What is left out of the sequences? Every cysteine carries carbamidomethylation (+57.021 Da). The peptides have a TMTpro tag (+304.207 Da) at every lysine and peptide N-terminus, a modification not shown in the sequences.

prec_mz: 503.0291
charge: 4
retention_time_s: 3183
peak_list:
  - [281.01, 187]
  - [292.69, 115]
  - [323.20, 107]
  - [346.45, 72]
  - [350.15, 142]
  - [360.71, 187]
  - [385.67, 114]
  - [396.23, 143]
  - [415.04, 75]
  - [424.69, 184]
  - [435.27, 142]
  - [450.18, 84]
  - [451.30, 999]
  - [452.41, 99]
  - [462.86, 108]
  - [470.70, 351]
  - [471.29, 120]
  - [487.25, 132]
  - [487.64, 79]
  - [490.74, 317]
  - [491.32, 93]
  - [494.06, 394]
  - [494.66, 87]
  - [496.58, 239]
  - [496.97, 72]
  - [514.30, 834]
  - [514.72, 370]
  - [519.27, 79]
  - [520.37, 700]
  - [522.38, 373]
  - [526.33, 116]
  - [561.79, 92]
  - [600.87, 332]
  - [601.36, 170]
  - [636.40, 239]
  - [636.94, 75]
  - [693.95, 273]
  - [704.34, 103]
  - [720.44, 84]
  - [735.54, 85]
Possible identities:
1) HAADAVAPYADTAK, probability 99%
Modifications: only the fixed ones
Molecular formula: C77[13C]14H143N19[15N]4O27
Monoisotopic mass: 2008.0875 Da
Matched intensity: 40%
Bonds covered: 11 of 13
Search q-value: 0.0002
Source protein: Cys-tRNA(Pro) deacylase YbaK (KY5_4088c, A0A291QC71)
Location: 20-33
Fragment ions: 451.30: y1+, 522.38: y2+, 292.69: b3++, 350.15: b4++, 385.67: b5++, 435.27: b6++, 470.70: b7++, 519.27: b8++, 600.87: b9++, 636.40: b10++, 693.95: b11++, 720.44: y4-H2O+, 735.54: b12-H2O++, 452.41: y1+ isotope

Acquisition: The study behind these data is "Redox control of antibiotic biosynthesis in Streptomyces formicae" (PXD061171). The specimen is from Streptomyces formicae. Recorded for this sample: material: whole-cell biomass; medium: SFM agar; time: 5 days growth. Cleaved with trypsin. Fragmentation was carried out by CID, with Orbitrap Eclipse as the instrument. Fragment tolerance: 0.5 m/z.